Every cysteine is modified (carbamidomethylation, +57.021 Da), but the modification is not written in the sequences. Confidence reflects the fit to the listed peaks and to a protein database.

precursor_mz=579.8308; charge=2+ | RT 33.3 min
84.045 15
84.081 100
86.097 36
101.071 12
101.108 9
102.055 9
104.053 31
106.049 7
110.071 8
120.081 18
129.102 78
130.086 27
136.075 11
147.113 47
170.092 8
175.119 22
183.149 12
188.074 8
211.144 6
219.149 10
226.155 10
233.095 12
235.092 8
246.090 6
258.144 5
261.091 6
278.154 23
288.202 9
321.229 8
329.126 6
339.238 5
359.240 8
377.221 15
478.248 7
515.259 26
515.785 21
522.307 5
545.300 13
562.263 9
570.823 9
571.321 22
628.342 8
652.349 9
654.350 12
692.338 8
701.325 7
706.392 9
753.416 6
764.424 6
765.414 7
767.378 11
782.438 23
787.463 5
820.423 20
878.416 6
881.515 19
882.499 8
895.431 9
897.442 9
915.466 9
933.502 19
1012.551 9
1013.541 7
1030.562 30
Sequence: KPLNTLDVMK
Match confidence: 99%
Competing matches: none
Modified residues: none
Formula: C51H91N13O15S
Explained intensity: 63%
Bonds covered: 6 of 9
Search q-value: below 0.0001
Source protein: Synaptopodin-2 (Synpo2, Q91YE8)
Neutral mass: 1157.647 Da
Order not shown by the fragments: N4-D7
Assigned peaks: imm(K-NH3) 84.081; imm(L/I) 86.097; a1 101.108; imm(M) 104.053; y1-H2O 129.102; y1-NH3 130.086; y1 147.113; int PL-CO 183.149; int PL 211.144; b2 226.155; y2 278.154; b3-H2O 321.229; b3 339.238; y3 377.221; y9^2 515.785; precursor-H2O^2 570.823; precursor-NH3^2 571.321; int PLNTLD 654.350; b7-H2O 764.424; b7-NH3 765.414; b7 782.438; y7 820.423; b8 881.515; y8 933.502; b9 1012.551; y9-NH3 1013.541; y9 1030.562

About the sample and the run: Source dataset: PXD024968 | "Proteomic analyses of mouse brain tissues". Source organism: Mus musculus. Proteins were subjected to digestion with trypsin. Acquisition details: instrument Q Exactive HF, fragmentation HCD.